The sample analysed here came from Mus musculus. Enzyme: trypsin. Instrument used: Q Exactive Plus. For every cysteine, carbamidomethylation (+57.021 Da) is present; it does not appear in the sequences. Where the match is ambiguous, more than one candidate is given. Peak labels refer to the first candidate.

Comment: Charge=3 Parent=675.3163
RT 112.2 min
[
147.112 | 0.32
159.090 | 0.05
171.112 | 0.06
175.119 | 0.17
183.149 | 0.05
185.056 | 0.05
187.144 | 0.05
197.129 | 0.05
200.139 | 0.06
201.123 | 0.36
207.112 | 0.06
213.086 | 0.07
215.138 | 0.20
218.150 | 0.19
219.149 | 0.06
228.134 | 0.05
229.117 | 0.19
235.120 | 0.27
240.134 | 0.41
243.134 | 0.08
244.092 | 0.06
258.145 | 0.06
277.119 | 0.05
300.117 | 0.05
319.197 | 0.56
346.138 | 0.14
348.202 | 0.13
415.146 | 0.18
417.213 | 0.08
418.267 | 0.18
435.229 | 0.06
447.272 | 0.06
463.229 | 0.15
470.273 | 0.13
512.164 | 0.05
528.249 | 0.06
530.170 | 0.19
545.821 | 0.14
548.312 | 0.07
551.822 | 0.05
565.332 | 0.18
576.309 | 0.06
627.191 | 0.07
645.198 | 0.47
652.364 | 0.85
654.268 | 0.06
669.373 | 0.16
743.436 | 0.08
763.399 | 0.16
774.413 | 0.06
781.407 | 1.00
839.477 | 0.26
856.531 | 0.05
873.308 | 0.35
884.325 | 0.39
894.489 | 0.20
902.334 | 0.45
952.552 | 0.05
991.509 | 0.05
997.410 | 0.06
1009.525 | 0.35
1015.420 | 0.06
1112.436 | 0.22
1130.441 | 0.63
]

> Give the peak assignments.
147.112 is y1 +K, 218.150 is y2 +A, 319.197 is y3 +T, 418.267 is y4 +V, 565.332 is y5 +F, 652.364 is y6 +S, 781.407 is y7 +E, 894.489 is y8 +I, 1009.525 is y9 +D, 258.145 is b2 +EK, 902.334 is b8, 1015.420 is b9 +L, 1130.441 is b10 +D, 200.139 is y2-H2O, 201.123 is y2-NH3, 548.312 is y5-NH3, 763.399 is y7-H2O, 991.509 is y9-H2O, 240.134 is b2-H2O, 654.268 is b6-H2O, 884.325 is b8-H2O, 997.410 is b9-H2O, 1112.436 is b10-H2O, 213.086 is internal PD, 215.138 is internal IE-CO, 229.117 is internal DL, 243.134 is internal IE, 300.117 is internal PDS, 415.146 is internal PDSD, 530.170 is internal PDSDD, 645.198 is internal PDSDDD

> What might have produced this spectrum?
EKPDSDDDLDIESFVTAK (near certain, 99%)

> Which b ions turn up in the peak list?
b2, b8, b9 and b10.

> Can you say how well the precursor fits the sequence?
The calculated m/z comes out at 675.3163, for an error of +0.1 ppm.

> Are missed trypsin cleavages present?
There are none.

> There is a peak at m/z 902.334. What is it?
The signal at m/z 902.334 is annotated b8: the first 8 residues (EKPDSDDD), charge 1+.